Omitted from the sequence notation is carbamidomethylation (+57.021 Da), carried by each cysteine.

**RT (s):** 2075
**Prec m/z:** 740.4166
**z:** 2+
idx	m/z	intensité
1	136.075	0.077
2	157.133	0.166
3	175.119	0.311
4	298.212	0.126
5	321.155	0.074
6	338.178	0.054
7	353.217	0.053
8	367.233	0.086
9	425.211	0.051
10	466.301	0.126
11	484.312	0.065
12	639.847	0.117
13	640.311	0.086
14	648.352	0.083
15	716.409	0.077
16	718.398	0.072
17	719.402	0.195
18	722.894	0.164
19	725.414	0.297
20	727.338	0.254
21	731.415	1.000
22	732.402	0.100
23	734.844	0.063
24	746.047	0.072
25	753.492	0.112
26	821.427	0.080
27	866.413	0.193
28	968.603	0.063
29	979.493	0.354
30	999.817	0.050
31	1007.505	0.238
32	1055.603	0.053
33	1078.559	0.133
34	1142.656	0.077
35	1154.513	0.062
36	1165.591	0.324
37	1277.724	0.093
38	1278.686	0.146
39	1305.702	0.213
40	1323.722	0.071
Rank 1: ALLSVIRSQSSYR
ID confidence: 0.99
Modifications: none; Molecular formula: C64H110N20O20; Theoretical neutral mass: 1478.8205 Da; Bonds covered: 9 of 12; Measured neutral mass: 1478.819 Da
Assigned peaks: 731.415: p-H2O^2+ | 979.493: y8-NH3 | 1165.591: y10-NH3 | 175.119: y1 | 727.338: y6 | 1305.702: b12 | 866.413: y7-NH3 | 157.133: a2 | 1278.686: y11-NH3 | 1078.559: y9-NH3 | 466.301: b5-H2O | 298.212: b3 | 639.847: y11-NH3^2+ | 753.492: b7 | 1277.724: a12 | 367.233: b4-H2O | 640.311: y5 | 648.352: y11^2+ | 136.075: Imm-Y | 1142.656: b11 | 321.155: y2-NH3 | 484.312: b5 | 968.603: b9 | 338.178: y2 | 1055.603: b10 | 425.211: y3

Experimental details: For these spectra the fragmentation method was HCD. Material: synthetic peptides.